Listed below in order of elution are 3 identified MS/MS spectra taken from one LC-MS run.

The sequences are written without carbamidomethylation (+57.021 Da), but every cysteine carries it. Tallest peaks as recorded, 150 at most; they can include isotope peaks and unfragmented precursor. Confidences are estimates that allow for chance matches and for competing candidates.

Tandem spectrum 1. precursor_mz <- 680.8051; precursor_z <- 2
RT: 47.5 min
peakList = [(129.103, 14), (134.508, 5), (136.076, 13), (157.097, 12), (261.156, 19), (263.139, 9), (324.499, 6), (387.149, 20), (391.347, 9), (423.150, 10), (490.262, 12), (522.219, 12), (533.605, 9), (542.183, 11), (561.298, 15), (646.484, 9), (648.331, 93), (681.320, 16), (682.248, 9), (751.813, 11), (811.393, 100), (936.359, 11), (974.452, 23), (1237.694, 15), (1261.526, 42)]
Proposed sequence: VGDDYYSATQNK [very high]
Elemental formula: C58H85N15O23 | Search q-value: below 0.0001 | Order taken from the database: T9-Q10, N11-K12
Explained peaks: y7 = 811.393; y6 = 648.331; y11 = 1261.526; y8 = 974.452; b4 = 387.149; y2 = 261.156; y5 = 561.298; a2 = 129.103; imm. Y = 136.076; b2 = 157.097; y4 = 490.262

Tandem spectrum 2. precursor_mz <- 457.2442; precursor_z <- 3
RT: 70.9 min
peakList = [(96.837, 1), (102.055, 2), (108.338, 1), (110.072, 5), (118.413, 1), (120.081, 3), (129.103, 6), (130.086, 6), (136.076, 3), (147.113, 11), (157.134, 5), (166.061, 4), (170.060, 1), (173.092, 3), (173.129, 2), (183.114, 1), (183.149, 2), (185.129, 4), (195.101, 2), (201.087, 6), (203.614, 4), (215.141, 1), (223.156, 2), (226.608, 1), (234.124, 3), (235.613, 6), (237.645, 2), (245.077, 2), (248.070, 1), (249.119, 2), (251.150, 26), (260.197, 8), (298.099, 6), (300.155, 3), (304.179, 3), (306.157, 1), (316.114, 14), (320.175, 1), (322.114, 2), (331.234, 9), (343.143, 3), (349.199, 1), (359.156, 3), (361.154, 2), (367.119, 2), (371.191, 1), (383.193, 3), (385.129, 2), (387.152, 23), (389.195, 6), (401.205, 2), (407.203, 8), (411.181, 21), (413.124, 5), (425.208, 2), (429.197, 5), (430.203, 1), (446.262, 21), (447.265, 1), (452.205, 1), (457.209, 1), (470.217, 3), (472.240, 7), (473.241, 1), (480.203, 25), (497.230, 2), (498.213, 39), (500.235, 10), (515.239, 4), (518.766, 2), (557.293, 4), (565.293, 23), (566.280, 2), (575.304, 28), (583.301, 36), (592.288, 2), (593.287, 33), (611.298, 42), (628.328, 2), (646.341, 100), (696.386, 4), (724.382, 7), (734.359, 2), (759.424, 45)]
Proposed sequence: IHCSILAEDAIK [very high]
Elemental formula: C59H100N16O19S | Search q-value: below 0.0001 | Order taken from the database: I1-H2
Explained peaks: y6 = 646.341; y7 = 759.424; b5 = 611.298; b4 = 498.213; a5 = 583.301; b5-18 = 593.287; y5 = 575.304; b2 = 251.150; b4-18 = 480.203; int(AEDA) = 387.152; b3 = 411.181; y4 = 446.262; int(AED) = 316.114; y1 = 147.113; y3 = 331.234; y2 = 260.197; b6 = 724.382; int(AE) = 201.087; y1-18 = 129.103; int(HC) = 298.099; y1-17 = 130.086; int(LA-28) = 157.134; int(LAED) = 429.197; imm. H = 110.072; y5-18 = 557.293; int(LA) = 185.129; a6 = 696.386; int(AE-28) = 173.092; int(DAI) = 300.155; int(CSI-18) = 343.143; a4 = 470.217; int(ED) = 245.077; y6-18 = 628.328; int(HCS) = 385.129; imm. E = 102.055; int(CSI) = 361.154; a2 = 223.156; int(HCS-18) = 367.119; int(CS) = 248.070; int(LAED) M+1 = 430.203; y4 M+1 = 447.265

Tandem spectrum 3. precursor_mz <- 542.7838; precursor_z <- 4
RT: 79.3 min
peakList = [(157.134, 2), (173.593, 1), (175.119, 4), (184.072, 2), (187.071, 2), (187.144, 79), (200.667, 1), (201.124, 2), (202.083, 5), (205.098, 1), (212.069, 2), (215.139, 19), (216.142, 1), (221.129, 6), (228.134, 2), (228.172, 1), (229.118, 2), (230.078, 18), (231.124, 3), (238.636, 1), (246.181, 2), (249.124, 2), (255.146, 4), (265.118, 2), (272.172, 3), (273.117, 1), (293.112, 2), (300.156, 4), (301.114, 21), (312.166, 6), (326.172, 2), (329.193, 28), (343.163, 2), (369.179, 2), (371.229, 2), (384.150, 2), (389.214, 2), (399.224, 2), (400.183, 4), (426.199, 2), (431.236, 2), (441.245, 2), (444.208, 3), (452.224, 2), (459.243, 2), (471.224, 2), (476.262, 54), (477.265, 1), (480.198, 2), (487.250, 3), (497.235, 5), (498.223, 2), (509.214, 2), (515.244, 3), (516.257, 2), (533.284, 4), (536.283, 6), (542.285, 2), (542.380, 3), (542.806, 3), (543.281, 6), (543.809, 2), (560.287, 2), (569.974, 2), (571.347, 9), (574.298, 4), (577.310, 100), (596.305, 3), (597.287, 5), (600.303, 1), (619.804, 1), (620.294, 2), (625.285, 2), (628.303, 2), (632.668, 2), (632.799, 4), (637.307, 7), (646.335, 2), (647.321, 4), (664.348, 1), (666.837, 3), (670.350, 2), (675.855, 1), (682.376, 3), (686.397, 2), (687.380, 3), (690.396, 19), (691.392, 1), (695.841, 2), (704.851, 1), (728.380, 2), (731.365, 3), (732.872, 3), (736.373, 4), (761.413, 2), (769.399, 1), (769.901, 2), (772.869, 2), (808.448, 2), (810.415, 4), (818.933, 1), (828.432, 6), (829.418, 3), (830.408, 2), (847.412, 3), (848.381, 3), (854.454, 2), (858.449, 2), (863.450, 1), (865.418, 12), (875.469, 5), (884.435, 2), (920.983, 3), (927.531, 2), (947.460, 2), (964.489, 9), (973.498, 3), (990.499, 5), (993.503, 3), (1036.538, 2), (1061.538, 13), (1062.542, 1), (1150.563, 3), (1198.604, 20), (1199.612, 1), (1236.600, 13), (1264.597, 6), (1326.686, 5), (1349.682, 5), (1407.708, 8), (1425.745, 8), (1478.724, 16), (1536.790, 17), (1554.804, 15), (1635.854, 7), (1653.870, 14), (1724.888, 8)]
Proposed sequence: TLNDAVEVKHADNALTFGPR [very high]
Elemental formula: C94H150N28O31 | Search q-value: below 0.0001 | Order taken from the database: T1-L2, N3-D4, N13-A14
Explained peaks: y5 = 577.310; a2 = 187.144; y4 = 476.262; y3 = 329.193; int(NDA) = 301.114; y11 = 1198.604; y6 = 690.396; b2 = 215.139; int(ND) = 230.078; y14-18 = 1536.790; b14 = 1478.724; y14 = 1554.804; y15 = 1653.870; y10 = 1061.538; y16 = 1724.888; y13 = 1425.745; y15-18 = 1635.854; y3-17 = 312.166; int(TF-28) = 221.129; y12 = 1326.686; y8 = 875.469; y9 = 990.499; b5-18 = 497.235; int(ND-28) = 202.083; b6-17 = 597.287; int(NDAV) = 400.183; y2-17 = 255.146; y1 = 175.119; int(AVE) = 300.156; b12^2 = 647.321; y2 = 272.172; b4 = 444.208; b5 = 515.244; b6-18 = 596.305; a5 = 487.250; int(DA) = 187.071; y8-17 = 858.449; y5-17 = 560.287; b13-17^2 = 695.841; y16-17^2 = 854.454; int(VE) = 229.118; b5-17 = 498.223; int(AVEV) = 399.224; int(VE-28) = 201.124; int(LN) = 228.134; b4-18 = 426.199; int(TF) = 249.124; int(LND) = 343.163; int(KHAD) = 452.224; int(FG) = 205.098; int(VK) = 228.172; y4^2 = 238.636; y4 M+1 = 477.265; y11 M+1 = 1199.612; y14-17^2 = 769.399; b2 M+1 = 216.142; y15-17^2 = 818.933; y10 M+1 = 1062.542

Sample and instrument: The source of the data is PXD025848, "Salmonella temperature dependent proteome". Biological source: Salmonella enterica subsp. enterica serovar Typhimurium str. 14028S. Conditions of this sample: strain: 14028s (NCTC 12023); genotype: wild type; material: whole cell lysate; treatment: growth temperature 20 °C; medium: LB medium. Digest: trypsin. Spectrometer: Q Exactive.